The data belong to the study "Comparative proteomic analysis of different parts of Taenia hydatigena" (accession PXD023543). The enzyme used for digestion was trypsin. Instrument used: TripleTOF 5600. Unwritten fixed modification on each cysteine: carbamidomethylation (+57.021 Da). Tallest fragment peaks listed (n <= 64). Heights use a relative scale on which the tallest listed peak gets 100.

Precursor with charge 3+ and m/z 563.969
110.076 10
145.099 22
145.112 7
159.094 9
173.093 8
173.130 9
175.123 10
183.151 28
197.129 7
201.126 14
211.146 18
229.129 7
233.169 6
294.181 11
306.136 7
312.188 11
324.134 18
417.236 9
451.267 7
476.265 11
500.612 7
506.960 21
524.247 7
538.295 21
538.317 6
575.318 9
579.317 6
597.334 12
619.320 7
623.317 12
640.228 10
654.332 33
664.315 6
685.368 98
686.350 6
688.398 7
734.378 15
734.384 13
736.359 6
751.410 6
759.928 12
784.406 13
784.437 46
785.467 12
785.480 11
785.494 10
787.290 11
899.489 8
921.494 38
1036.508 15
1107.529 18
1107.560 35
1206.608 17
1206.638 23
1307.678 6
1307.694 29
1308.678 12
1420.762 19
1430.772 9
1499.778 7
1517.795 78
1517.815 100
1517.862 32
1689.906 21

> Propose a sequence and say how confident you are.
TAPLTVADHVFSYLR, 0.99

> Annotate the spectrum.
145.099 (a2); 173.093 (b2); 183.151 (int PL-CO); 211.146 (int PL); 451.267 (y3); 538.295 (y4); 685.368 (y5); 784.437 (y6); 921.494 (y7); 1107.560 (y9); 1206.638 (y10); 1307.678 (y11); 1420.762 (y12); 1517.815 (y13); 1689.906 (p)

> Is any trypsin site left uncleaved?
None.

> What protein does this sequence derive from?
Nardilysin (TcWFU_005724, A0ABR4Q3U0, Taenia crassiceps), residues 369 to 383.

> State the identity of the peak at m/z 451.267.
The peak at m/z 451.267 is assigned to y3, which represents the last 3 residues (YLR), charge 1+.

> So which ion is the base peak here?
Peak m/z 1517.815 -> y13: the last 13 residues (PLTVADHVFSYLR), charge 1+.